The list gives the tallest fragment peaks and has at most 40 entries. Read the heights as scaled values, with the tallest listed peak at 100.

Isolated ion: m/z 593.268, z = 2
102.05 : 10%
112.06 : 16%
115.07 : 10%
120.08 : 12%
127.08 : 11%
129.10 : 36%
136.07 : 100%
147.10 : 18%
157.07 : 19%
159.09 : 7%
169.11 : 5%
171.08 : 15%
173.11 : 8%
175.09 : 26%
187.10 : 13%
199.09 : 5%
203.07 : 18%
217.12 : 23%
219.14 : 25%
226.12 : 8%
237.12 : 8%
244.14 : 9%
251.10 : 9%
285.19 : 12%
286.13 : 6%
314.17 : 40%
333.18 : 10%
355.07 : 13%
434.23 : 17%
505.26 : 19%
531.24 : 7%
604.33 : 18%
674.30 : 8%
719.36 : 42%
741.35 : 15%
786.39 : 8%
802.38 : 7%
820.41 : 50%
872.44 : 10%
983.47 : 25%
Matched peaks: 102.05 -> immonium E; 136.07 -> immonium Y; 333.18 -> y3; 434.23 -> y4; 505.26 -> y5; 604.33 -> y6; 719.36 -> y7; 820.41 -> y8; 983.47 -> y9
Rank 1: SDYTDVATGEK
Certainty: 0.99
Calculated monoisotopic mass: 1184.5197 Da; Matched intensity: 41%; Cleavages seen: 7 of 10; Order taken from the database: S1-D2, G9-K11

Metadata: Digested with trypsin.